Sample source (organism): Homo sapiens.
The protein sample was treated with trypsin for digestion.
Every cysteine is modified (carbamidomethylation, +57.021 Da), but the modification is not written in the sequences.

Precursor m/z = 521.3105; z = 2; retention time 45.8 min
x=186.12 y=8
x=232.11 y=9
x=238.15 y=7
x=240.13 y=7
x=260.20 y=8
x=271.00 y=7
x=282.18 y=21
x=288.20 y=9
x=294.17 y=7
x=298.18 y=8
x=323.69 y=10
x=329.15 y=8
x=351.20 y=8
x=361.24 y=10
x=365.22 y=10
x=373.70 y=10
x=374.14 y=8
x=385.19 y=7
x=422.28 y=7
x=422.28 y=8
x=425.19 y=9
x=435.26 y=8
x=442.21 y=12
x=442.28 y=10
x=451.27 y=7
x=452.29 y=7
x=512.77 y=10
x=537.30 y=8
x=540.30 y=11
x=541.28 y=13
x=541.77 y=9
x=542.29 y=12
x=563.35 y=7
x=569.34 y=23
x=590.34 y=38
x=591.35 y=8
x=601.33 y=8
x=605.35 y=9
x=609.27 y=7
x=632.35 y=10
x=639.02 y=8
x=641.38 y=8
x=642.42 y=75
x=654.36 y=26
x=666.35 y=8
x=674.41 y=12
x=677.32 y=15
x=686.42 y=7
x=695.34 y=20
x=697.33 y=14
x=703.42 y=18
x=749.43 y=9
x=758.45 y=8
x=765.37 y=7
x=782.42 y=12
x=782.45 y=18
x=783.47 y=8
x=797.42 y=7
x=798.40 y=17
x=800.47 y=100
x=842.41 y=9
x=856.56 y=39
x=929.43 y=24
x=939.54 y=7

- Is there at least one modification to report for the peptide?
  No, none to report.

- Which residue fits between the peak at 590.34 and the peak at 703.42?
  For a gap of 113.08, the match is leucine or isoleucine (L/I), with residue mass 113.08.

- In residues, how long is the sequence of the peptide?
  Number of residues: 9.

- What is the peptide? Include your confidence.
  LQPLACVLK, fairly confident

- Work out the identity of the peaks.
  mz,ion
260.20,y2
435.26,b4-NH3
442.21,internal PLAC
452.29,b4
590.34,y5
703.42,y6
782.42,b7
800.47,y7

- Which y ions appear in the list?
  y2, y5, y6 and y7.

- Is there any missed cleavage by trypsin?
  There are none.